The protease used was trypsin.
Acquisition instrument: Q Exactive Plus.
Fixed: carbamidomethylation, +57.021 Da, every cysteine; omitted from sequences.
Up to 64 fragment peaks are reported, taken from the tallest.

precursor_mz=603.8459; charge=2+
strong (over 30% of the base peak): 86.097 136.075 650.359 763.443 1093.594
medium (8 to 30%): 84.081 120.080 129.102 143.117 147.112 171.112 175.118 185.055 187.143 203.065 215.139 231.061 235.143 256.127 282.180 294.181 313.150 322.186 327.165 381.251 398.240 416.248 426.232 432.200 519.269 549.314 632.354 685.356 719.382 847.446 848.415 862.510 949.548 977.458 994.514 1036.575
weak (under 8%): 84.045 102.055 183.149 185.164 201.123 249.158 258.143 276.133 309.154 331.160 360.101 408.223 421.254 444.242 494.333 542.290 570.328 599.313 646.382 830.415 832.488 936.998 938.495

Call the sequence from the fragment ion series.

Neutral precursor mass: 1205.677 Da, from m/z 603.8459 at charge 2+.

y ladder as read from the C-terminus, with water plus a proton (19.018) as the base:
y1 175.118: +156.100 = R
y2 322.186: +147.068 = F
y3 421.254: +99.068 = V
y4 549.314: +128.060 = Q
y5 650.359: +101.045 = T
y6 763.443: +113.084 = L/I
y7 862.510: +99.067 = V
y8 949.548: +87.038 = S
y9 1036.575: +87.027 = S
y10 1093.594: +57.019 = G
Beyond the last y ion, up to the whole peptide (MH+): 113.09 = L/I

b ladder, read from the N-terminal end, beginning with a proton (1.007):
b2 171.112: +170.105 = possibly A + V, or G + L/I
b3 258.143: +87.031 = S
b 444.242: +186.099 = possibly W, or S + V

We match the spectrum to IGSSVITQVFR, calculated mass 1205.677 Da. The ladders do not distinguish L from I.

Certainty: very high
Peak assignments:
84.045 → imm. Q-17
86.097 → imm. L/I
120.080 → imm. F
143.117 → a2
171.112 → b2
175.118 → y1
187.143 → IT-28 internal
215.139 → IT internal
258.143 → b3
322.186 → y2
327.165 → b4-18
331.160 → GSSV internal
416.248 → a5
421.254 → y3
426.232 → b5-18
444.242 → b5
549.314 → y4
632.354 → y5-18
650.359 → y5
763.443 → y6
862.510 → y7
949.548 → y8
1036.575 → y9
1093.594 → y10